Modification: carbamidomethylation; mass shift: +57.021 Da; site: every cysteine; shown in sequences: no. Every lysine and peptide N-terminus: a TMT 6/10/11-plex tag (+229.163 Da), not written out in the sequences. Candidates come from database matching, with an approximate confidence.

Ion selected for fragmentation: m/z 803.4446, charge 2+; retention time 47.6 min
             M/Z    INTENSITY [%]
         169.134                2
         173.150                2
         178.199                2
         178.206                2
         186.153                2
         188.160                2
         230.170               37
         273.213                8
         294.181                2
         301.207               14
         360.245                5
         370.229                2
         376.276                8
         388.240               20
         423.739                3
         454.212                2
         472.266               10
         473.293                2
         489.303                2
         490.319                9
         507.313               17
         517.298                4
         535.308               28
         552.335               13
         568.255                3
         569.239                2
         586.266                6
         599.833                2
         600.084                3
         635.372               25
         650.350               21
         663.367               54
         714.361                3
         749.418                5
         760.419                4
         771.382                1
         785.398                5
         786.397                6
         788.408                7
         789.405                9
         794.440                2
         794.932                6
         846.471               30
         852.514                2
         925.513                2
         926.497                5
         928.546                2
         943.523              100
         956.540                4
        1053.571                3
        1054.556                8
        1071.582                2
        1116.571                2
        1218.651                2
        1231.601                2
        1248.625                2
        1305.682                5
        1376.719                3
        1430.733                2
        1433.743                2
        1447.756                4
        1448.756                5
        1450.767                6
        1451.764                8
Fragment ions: y6 = 943.523, b4 = 663.367, intact tag = 230.170, y5 = 846.471, b3 = 535.308, a4 = 635.372, y3 = 650.350, b2 = 388.240, a3 = 507.313, b1 = 301.207, y6++ = 472.266, y2 = 490.319, y7-NH3 = 1054.556, a1 = 273.213, y1 = 376.276, precursor-NH3++ = 794.932, y4 = 749.418, y9 = 1305.682, a2 = 360.245, y6-NH3 = 926.497, b3-H2O = 517.298, b7 = 956.540, b5 = 760.419, PPVCN internal = 568.255, y5++ = 423.739, y8 = 1218.651, y7 = 1071.582, a7 = 928.546, PPVC internal = 454.212, b2-H2O = 370.229, PPV internal = 294.181, y2-NH3 = 473.293, b8 = 1116.571, precursor-H2O++ = 794.440
Peptide candidates:
1. ASFQPPVCNK | 99%
Modifications: only the fixed ones | Formula: C66[13C]8H118N16[15N]2O19S | Monoisotopic mass: 1604.8750 Da | Mass error: -0.2 ppm | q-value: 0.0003

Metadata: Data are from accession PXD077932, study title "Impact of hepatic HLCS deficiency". The sample under study is from Mus musculus. Sample details: run type: fraction series; material: liver; genotype: Hlcs floxed; time: 24 h fasted; tmt mix: eGFP-injected control and iCre-injected Hlcs liver knockout; fraction: 8. The proteins underwent trypsin digestion. Fragmentation by HCD; spectra measured on Orbitrap Fusion Lumos.